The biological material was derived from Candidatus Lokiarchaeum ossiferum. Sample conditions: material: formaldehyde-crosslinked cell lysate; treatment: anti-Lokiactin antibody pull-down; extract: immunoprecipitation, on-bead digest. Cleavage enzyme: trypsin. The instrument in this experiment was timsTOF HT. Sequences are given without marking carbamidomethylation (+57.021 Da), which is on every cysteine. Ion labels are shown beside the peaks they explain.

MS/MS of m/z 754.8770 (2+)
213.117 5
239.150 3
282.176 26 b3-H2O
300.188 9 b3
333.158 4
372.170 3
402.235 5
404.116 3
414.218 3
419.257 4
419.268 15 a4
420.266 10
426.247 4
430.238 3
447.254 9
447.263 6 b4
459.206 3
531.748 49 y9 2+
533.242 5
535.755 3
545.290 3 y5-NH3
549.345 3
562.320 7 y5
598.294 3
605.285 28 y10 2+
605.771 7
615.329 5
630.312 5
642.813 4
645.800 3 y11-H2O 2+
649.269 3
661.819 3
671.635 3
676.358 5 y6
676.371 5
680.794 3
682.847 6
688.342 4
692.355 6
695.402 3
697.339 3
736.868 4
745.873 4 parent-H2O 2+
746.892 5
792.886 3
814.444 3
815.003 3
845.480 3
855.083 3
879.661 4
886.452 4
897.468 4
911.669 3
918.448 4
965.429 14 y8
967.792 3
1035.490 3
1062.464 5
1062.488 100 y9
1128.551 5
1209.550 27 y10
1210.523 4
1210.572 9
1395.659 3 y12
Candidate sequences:
- ISVFPCENSSIQK (0.99)
Calculated monoisotopic mass: 1507.7341 Da; Bonds covered: 6 of 12; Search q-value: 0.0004; Taxon: Candidatus Lokiarchaeum